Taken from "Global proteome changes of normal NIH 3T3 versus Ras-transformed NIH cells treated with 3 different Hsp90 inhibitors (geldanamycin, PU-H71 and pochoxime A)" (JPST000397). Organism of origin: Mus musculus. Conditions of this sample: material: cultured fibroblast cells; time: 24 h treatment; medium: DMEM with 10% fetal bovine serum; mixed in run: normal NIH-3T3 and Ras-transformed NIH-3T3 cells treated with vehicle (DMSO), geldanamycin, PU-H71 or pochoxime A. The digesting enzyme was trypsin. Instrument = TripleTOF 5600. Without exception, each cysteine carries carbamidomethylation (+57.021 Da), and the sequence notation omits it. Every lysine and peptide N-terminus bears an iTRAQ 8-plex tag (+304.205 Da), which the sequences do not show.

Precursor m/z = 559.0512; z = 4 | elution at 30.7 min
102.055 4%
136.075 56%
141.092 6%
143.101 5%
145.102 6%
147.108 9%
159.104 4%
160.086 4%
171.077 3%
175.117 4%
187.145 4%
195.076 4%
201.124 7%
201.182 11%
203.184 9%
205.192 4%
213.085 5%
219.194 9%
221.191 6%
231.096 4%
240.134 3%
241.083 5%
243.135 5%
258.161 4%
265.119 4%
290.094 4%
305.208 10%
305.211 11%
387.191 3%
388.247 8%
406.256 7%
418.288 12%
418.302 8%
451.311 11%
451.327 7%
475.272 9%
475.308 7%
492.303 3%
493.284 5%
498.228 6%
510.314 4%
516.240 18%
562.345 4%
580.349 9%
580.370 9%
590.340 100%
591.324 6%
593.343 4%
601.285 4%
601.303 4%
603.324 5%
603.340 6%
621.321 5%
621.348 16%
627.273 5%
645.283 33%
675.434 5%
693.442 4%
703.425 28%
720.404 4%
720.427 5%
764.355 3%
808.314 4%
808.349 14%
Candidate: TSQVTSSDLESTLEK, 0.90
Modifications: only the fixed ones; Formula: C80[13C]14H161N23[15N]2O36; Precursor error: -8.5 ppm; Matched intensity: 16%; Cleavages seen: 7 of 14; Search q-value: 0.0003; Precursor neutral mass: 2232.176 Da
Labelled peaks: 102.055 immonium E, 305.211 whole tag, 406.256 b1, 451.311 y1, 475.272 b2-H2O, 493.284 b2, 562.345 y2-H2O, 580.370 y2, 603.340 b3-H2O, 621.348 b3, 675.434 y3-H2O, 693.442 y3, 720.427 b4